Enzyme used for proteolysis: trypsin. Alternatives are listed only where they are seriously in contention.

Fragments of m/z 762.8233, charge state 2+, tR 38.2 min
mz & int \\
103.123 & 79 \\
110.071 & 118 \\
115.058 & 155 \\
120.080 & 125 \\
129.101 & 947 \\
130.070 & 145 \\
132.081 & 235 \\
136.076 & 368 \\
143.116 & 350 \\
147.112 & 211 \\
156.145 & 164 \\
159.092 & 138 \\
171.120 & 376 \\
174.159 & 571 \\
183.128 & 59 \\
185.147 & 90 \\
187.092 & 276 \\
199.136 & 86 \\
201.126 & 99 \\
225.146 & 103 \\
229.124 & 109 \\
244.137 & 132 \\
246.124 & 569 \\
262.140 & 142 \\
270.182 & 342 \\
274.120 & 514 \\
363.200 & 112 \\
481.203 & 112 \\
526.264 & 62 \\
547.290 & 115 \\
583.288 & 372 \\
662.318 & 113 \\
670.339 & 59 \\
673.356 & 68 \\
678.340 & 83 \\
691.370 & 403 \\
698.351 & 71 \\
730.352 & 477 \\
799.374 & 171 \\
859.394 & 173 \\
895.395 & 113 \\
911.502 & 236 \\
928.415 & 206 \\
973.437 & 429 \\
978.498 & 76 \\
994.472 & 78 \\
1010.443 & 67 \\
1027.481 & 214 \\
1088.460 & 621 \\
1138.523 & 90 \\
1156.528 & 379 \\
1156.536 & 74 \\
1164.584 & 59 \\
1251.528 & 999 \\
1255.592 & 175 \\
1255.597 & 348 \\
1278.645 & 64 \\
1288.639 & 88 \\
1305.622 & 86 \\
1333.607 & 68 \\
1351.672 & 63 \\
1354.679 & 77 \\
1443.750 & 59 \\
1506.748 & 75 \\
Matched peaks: 120.080 [imm F], 136.076 [imm Y], 159.092 [imm W], 246.124 [a2], 274.120 [b2], 363.200 [y3], 526.264 [y4], 583.288 [y5], 730.352 [y6], 859.394 [y7], 973.437 [y8], 1088.460 [y9], 1251.528 [y10]
Proposed sequence: SWYDNEFGYSTR
Posterior probability: 99%
Calculated mass: 1523.6317 Da
Bonds covered: 8 of 11
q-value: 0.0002
Observed mass: 1523.632 Da
Cleavage: one end was not made by the enzyme
Order not fixed by the main ion series: S1-W2, S10-R12